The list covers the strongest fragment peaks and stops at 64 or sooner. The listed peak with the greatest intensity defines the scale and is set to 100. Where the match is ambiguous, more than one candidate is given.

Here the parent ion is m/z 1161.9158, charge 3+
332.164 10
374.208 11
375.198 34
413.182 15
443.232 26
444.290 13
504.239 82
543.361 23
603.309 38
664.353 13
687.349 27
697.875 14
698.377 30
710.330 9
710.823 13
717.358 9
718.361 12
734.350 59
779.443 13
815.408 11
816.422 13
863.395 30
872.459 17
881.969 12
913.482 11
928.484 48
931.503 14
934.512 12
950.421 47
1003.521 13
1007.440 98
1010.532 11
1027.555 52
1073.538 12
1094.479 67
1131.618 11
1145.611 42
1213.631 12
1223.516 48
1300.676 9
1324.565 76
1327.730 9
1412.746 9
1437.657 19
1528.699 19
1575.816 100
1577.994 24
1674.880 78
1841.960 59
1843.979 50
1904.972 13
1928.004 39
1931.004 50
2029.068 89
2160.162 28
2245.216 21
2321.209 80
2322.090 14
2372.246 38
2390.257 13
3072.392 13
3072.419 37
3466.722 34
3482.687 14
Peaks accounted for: 375.20: y3 +AER, 504.24: y4 +E, 603.31: y5 +V, 734.35: y6 +M, 863.40: y7 +E, 950.42: y8 +S, 1007.44: y9 +G, 1094.48: y10 +S, 1223.52: y11 +E, 1324.57: y12 +T, 1437.66: y13 +L, 687.35: b6, 815.41: b7 +Q, 928.48: b8 +L, 1027.56: b9 +V, 1412.75: b13, 1575.82: b14 +Y, 1674.88: b15 +V, 2160.16: b20, 2390.26: b22 +TE, 710.33: y13-H2O(2+), 710.82: y13-NH3(2+), 1010.53: b9-NH3, 1931.00: b18-NH3, 2029.07: b19-H2O, 2372.25: b22-H2O
Candidate peptides:
  TFPNINQLVGQSIYVSVSVLTESGSEMVEAER, very high
Elemental formula: C151H243N39O53S
Bond coverage: 18 of 31
Precursor neutral mass: 3482.726 Da

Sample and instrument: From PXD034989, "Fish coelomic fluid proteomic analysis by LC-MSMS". Enzymatic digestion was performed using trypsin. Mass spectrometer: timsTOF Pro.